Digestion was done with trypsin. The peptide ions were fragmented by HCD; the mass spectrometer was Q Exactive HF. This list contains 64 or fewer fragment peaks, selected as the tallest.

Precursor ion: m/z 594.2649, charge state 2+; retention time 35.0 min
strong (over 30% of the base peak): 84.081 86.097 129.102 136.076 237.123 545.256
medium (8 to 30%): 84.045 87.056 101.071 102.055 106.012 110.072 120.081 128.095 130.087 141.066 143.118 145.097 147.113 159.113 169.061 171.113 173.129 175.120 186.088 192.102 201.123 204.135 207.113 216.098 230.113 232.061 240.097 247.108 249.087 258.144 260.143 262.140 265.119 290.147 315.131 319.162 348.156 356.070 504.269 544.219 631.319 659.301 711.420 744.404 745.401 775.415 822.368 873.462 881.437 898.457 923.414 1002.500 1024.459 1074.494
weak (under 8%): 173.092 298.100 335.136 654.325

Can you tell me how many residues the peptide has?
10 residues in total.

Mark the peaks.
84.05: imm(E-H2O)
84.08: imm(K-NH3)
87.06: imm(N)
102.06: imm(E)
129.10: y1-H2O
130.09: y1-NH3
136.08: imm(Y)
147.11: y1
204.14: y2
237.12: a2
247.11: b2-H2O
265.12: b2
319.16: y3
348.16: b3-H2O
545.26: y5
659.30: y6
822.37: y7
923.41: y8
1024.46: y9

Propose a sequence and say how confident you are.
YTTYNPEN[Deamidated]GK
Confidence in the match: 0.99